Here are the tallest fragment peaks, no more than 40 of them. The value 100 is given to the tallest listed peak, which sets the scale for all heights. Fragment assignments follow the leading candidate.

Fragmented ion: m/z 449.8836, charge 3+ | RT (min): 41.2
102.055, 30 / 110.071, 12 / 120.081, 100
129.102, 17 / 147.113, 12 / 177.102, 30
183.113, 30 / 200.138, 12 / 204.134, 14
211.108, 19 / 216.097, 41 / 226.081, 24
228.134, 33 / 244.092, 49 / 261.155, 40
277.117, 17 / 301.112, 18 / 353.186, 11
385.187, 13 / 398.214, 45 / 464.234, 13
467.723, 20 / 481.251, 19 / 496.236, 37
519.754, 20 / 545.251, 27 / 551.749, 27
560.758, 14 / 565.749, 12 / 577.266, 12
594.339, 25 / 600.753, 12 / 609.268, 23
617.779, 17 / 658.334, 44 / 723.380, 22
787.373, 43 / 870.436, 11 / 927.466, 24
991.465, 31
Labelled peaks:
147.113	y1
204.134	y2
261.155	y3
398.214	y4
545.251	y5
658.334	y6
787.373	y7
467.723	y8^2+
991.465	y9
496.236	y9^2+
560.758	y10^2+
617.779	y11^2+
228.134	b2
129.102	y1-H2O
481.251	y5-CH4SO
594.339	y6-CH4SO
723.380	y7-CH4SO
385.187	y7-H2O^2+
927.466	y9-CH4SO
464.234	y9-CH4SO^2+
551.749	y10-H2O^2+
609.268	y11-NH3^2+
211.108	b2-NH3
200.138	a2
216.097	int. NE-CO
226.081	int. NE-H2O
244.092	int. NE
277.117	int. FE
301.112	int. NEG
102.055	E immonium
110.071	H immonium
120.081	F immonium
Leading candidate: INEGFELM[Oxidation]HGGK
Probability correct: 0.99
Matched intensity: 87%; Cleavages seen: 11 of 11; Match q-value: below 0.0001; Precursor neutral mass: 1346.629 Da; Order not shown by the fragments: none

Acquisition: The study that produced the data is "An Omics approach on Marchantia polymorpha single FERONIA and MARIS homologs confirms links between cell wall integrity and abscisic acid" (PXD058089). Organism of origin: Marchantia polymorpha. The sample: run type: fraction series; material: thallus with rhizoids; pooled conditions: Tak-1, Tak-2, Mpfer-1, Mpmri-1; extract: strong cation exchange fractionation; fraction: SCX fraction 8. The sample was digested using trypsin. Instrument: Q Exactive Plus; fragmentation: HCD.